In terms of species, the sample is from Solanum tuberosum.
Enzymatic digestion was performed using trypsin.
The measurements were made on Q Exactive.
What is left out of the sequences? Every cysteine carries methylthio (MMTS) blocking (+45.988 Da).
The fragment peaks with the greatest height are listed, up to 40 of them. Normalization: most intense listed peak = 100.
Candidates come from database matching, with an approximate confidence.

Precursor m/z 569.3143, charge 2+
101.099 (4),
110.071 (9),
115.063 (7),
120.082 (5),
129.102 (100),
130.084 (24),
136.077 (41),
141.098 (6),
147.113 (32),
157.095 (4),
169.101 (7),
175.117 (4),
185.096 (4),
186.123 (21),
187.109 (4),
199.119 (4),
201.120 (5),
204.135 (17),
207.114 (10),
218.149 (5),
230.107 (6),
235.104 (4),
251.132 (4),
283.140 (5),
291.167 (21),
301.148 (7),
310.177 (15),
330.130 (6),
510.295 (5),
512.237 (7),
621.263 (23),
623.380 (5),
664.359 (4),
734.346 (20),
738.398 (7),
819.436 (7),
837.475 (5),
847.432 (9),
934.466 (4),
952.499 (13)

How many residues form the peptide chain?
Number of residues: 10.

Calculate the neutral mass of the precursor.
That works out to 1136.614 Da: (m/z − 1.00728) × 2.

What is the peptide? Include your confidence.
GKDVDLSIYK
Estimated probability: 90%

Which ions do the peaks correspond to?
129.102 = y1-H2O, 130.084 = y1-NH3, 136.077 = imm. Y, 147.113 = y1, 186.123 = b2, 283.140 = b3-H2O, 301.148 = b3, 310.177 = y2, 330.130 = int(DVD), 510.295 = y4, 623.380 = y5, 738.398 = y6, 837.475 = y7, 952.499 = y8

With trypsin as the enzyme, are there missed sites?
No cut occurred after K2, so the count is 1.

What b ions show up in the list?
b2 and b3.

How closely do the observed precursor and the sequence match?
The theoretical value, m/z 569.3111, yields a relative error of +5.5 ppm.